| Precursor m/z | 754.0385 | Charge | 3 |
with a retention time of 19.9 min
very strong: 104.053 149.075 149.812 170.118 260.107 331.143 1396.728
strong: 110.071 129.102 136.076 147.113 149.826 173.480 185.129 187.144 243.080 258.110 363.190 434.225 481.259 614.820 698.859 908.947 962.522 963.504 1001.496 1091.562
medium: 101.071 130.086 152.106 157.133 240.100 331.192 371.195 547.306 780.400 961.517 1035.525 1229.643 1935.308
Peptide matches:
* MQALEQYPAHENSK[hydroxyisobutyryl]LASEK (strong)
Formula: C97H154N26O34S
Calculated monoisotopic mass: 2259.0841 Da
Intensity explained: 65%
Source protein: mRNA cap guanine-N(7) methyltransferase (Rnmt, Q9D0L8)
Location: 404-422
Residues the ladder does not order: M1-Q2, E5-Q6, P8-A9, N12-K14, S17-E18
Fragment matches:
- 101.071: immonium Q
- 104.053: immonium M
- 110.071: immonium H
- 129.102: y1-18
- 130.086: y1-17
- 136.076: immonium Y
- 147.113: y1
- 157.133: internal-AL-28
- 185.129: internal-AL
- 240.100: internal-EQ-18
- 243.080: b2-17
- 258.110: internal-EQ
- 260.107: b2
- 331.143: b3
- 363.190: y3
- 371.195: internal-LEQ
- 434.225: y4
- 547.306: y5
- 614.820: y10^2+
- 698.859: y12^2+
- 780.400: y13^2+
- 908.947: y15^2+
- 962.522: y8
- 1091.562: y9
- 1396.728: y12

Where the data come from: The analysed material came from Mus musculus. The study examines how lactate accumulating during the ischemia stage of ischemic stroke affects brain injury through protein lysine lactylation. Label-free proteome and lactylproteome profiling compared mouse ischemic cortex from sham mice, mice after 6 h ischemia, and mice after 1.5 h ischemia plus 24 h reperfusion, with three replicates per group. The proteins were cleaved with trypsin. Spectra were acquired by HCD fragmentation; the instrument was Q Exactive Plus.